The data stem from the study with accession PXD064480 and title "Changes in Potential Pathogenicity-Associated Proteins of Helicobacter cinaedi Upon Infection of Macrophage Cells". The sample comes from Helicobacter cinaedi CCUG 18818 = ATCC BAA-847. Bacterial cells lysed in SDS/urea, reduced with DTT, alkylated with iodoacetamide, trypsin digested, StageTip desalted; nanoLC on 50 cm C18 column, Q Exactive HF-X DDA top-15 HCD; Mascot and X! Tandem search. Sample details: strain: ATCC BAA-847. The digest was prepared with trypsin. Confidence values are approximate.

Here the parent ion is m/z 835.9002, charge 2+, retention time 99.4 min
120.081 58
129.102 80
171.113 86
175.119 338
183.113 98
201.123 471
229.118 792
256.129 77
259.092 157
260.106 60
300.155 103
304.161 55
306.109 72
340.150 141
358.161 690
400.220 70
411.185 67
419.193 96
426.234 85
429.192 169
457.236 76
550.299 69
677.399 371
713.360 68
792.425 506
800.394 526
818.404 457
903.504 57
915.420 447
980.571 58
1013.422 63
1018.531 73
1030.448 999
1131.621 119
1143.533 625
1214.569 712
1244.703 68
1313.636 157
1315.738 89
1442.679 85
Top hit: VEEVALN[+0.9840]DSYFVER
Conf.: very high, 99%
Chemical formula: C74H111N17O27 | Calculated mass: 1669.7835 Da | Precursor mass error: +1.4 ppm | Share of listed intensity explained: 71% | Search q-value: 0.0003 | Species: Helicobacter cinaedi | Observed mass: 1669.786 Da | Stretches of unproven order: V1-E2, F11-V12
Fragment ions:
120.081 58 imm. F
129.102 80 ?
171.113 86 int(VA)
175.119 338 y1
183.113 98 ?
201.123 471 a2
229.118 792 b2
256.129 77 ?
259.092 157 int(EE)
260.106 60 ?
300.155 103 int(EVA)
304.161 55 y2
306.109 72 ?
340.150 141 b3-18
358.161 690 b3
400.220 70 ?
411.185 67 ?
419.193 96 ?
426.234 85 ?
429.192 169 ?
457.236 76 ?
550.299 69 y4
677.399 371 ?
713.360 68 y5
792.425 506 ?
800.394 526 y6
818.404 457 ?
903.504 57 ?
915.420 447 y7
980.571 58 ?
1013.422 63 y8-17
1018.531 73 ?
1030.448 999 y8
1131.621 119 ?
1143.533 625 y9
1214.569 712 y10
1244.703 68 ?
1313.636 157 y11
1315.738 89 ?
1442.679 85 y12